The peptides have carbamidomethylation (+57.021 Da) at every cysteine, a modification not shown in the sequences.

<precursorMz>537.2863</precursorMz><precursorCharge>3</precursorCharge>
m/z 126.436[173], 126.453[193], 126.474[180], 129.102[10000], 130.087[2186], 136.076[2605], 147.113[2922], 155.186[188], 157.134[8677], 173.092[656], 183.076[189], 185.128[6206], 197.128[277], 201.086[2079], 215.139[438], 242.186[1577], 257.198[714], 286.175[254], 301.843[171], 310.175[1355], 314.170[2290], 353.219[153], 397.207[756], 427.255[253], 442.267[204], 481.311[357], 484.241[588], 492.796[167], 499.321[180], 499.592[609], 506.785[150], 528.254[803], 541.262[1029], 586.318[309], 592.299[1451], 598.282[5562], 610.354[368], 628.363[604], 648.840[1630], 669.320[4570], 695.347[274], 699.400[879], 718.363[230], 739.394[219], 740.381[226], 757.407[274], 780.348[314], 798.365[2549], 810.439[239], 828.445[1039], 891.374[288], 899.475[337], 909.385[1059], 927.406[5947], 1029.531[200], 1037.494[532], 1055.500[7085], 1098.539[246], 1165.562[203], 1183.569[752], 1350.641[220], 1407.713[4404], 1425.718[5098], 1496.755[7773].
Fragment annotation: y1 = 147.113, y2 = 310.175, y3 = 397.207, y4 = 484.241, y5 = 541.262, y6 = 598.282, y7 = 669.320, y8 = 798.365, y9 = 927.406, y10 = 1055.500, y10^2 = 528.254, y11^2 = 592.299, y12^2 = 648.840, y13 = 1425.718, y14 = 1496.755, y14^3 = 499.592, b2 = 185.128, b3 = 314.170, b4 = 427.255, b9^2 = 506.785, y1-H2O = 129.102, y1-NH3 = 130.087, y8-H2O = 780.348, y9-H2O = 909.385, y10-H2O = 1037.494, y13-H2O = 1407.713, a2 = 157.134, a3 = 286.175, internal AE-CO = 173.092, internal AE-H2O = 183.076, internal AE = 201.086, internal LK = 242.186, internal KK = 257.198, internal AELK = 442.267, internal ELKK = 499.321, Imm-Y = 136.076
Putative IDs:
  LAELKKEEAGGSSYK - firm, 99%
Modified residues: none; Elemental formula: C70H116N18O25; Calculated mass: 1608.8359 Da; Matched intensity: 91%; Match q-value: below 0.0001; Protein match: RRM domain-containing protein (SMACR_00702, A0A8S8ZWS9); Position in protein: 213-227; Organism: Sordaria macrospora; Neutral mass: 1608.837 Da; Residues the ladder does not order: none

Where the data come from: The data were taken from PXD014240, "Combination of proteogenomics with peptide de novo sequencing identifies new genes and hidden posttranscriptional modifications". The biological source of the sample is Sordaria macrospora. Conditions of this sample: strain: R19027 (wild type); genotype: wild type; genome: PRJNA391581; material: mycelium; time: 7 days; medium: BMM liquid medium; method: trypsin digestion, pH 8. The peptides come from proteins digested with trypsin.